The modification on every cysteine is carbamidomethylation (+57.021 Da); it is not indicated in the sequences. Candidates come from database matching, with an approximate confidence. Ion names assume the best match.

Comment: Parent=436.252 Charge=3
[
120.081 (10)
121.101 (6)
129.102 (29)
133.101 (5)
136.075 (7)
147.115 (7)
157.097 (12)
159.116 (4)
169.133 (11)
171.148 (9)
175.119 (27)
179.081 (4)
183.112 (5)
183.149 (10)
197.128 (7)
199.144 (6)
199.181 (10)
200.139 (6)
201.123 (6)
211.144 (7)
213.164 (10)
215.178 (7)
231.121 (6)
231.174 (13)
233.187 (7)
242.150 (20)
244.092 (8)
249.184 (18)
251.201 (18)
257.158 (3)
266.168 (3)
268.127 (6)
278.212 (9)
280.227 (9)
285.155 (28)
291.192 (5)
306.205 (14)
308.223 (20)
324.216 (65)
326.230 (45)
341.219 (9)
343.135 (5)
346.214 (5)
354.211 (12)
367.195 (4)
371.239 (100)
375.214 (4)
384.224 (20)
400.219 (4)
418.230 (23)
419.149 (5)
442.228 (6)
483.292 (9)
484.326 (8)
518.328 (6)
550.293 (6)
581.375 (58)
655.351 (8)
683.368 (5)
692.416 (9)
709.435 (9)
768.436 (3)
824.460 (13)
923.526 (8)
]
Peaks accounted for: 129.102 a1; 157.097 b1; 169.133 internal-PV-CO; 171.148 internal-VV-CO; 175.119 y1; 183.149 internal-PL-CO; 197.128 internal-PV; 199.144 internal-VV; 211.144 internal-PL; 244.092 internal-DQ; 257.158 a2; 268.127 b2-NH3; 285.155 b2; 291.192 y5 2+; 354.211 y3-NH3; 367.195 b3-NH3; 371.239 y3; 384.224 b3; 442.228 internal-QVVD; 483.292 b4; 484.326 y4; 581.375 y5; 709.435 y6; 824.460 y7; 923.526 y8
Call: (+43.01)-LQVVDQPLPVR
Conf.: very strong, 99%
Close rivals: -
Modified residues: carbamylation on the N-terminus; Formula: C58H99N17O17; Theoretical neutral mass: 1305.7405 Da; Explained intensity: 49%; Source protein: Fatty acid synthase (FASN, P49327); Taxon: Homo sapiens; Measured neutral mass: 1305.734 Da

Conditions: Sample origin: Homo sapiens. Recorded for this sample: run type: fraction series; strain: HEK293; material: cells; dose: 250 µg peptide; fraction: 01. Enzyme: trypsin. The spectra were recorded with HCD fragmentation.